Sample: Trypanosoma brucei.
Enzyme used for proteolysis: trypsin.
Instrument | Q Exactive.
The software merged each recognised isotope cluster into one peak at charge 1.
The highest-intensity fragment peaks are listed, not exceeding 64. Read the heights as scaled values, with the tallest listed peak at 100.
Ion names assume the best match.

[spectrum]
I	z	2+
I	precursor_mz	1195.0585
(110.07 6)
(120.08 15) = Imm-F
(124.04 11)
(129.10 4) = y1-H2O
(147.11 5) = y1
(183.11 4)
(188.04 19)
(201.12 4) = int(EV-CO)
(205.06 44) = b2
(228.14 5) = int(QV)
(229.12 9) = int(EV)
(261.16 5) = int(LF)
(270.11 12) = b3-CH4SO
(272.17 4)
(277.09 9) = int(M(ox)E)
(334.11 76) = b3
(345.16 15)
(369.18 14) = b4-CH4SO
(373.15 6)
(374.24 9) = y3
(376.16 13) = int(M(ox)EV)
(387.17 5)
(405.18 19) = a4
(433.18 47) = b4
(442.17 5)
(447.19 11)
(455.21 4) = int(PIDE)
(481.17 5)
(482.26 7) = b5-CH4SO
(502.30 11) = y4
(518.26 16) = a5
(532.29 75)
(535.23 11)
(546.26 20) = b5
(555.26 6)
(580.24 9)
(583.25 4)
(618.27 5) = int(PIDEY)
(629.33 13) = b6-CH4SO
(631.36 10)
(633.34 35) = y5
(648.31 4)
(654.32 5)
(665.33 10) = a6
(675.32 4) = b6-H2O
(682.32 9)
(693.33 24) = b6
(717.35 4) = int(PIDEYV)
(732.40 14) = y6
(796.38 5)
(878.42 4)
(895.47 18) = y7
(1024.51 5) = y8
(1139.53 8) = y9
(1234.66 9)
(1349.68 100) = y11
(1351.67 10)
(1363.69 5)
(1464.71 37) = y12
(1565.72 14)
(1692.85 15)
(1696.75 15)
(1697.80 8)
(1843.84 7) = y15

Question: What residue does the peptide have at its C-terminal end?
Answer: That is lysine (K).

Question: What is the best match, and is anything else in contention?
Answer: GM(ox)EVLFMTDPIDEYVMQQVK
Match confidence: confident